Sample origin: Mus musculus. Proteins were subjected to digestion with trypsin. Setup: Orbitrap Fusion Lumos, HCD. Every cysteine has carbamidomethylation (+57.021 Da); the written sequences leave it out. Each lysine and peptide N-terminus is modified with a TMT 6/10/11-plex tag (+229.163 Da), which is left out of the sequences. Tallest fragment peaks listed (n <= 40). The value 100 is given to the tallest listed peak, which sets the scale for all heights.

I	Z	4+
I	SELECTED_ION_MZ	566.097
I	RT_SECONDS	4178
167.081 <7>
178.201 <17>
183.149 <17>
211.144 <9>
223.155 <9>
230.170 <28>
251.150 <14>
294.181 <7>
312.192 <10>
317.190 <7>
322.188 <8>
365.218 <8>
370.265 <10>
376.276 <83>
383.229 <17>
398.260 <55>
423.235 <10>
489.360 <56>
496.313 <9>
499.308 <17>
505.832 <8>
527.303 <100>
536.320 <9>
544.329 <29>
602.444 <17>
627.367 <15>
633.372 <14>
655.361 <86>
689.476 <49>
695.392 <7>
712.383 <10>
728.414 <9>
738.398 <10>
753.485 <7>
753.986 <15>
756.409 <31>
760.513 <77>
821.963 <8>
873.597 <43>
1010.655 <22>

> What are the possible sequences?
PAEQTPLTALHLASLIK, 0.99

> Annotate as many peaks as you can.
376.28 y1 | 489.36 y2 | 602.44 y3 | 689.48 y4 | 760.51 y5 | 873.60 y6 | 1010.66 y7 | 505.83 y7^2 | 753.49 y12^2 | 398.26 b2 | 527.30 b3 | 655.36 b4 | 756.41 b5 | 738.40 b5-18 | 370.27 a2 | 499.31 a3 | 627.37 a4 | 728.41 a5 | 183.15 internal PL-28 | 211.14 internal PL | 223.16 internal LH-28 | 251.15 internal LH | 294.18 internal TPL-18 | 312.19 internal TPL | 322.19 internal ALH | 383.23 internal PLTA | 423.24 internal TALH | 496.31 internal PLTAL | 633.37 internal PLTALH | 230.17 cleaved tag